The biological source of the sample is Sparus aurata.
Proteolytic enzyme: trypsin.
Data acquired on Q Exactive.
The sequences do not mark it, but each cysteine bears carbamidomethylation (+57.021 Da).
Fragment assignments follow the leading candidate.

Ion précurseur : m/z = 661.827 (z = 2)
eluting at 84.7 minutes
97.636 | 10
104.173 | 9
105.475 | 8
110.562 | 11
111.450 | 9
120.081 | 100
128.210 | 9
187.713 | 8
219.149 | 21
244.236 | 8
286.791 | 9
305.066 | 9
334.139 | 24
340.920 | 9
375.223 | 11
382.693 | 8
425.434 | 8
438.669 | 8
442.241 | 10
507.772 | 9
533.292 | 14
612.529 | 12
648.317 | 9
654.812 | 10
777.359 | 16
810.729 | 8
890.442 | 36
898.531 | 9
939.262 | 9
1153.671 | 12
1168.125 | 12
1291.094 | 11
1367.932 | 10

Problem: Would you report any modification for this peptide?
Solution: No.

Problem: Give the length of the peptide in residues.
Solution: The peptide has 12 residues.

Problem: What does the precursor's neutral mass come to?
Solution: 1321.639 Da [(m/z − 1.00728) × 2].

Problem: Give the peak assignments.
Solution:
mz,ion
375.223,y3
533.292,y5
648.317,y6
777.359,y7
890.442,y8
334.139,b3
120.081,Imm-F

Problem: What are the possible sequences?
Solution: ADFVLEDGTLDK - secure, 99%

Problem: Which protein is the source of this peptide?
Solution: Protein disulfide-isomerase (LOC115582785, A0A671XCS0), residues 250 to 261.

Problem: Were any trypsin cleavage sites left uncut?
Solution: Missed sites: 0.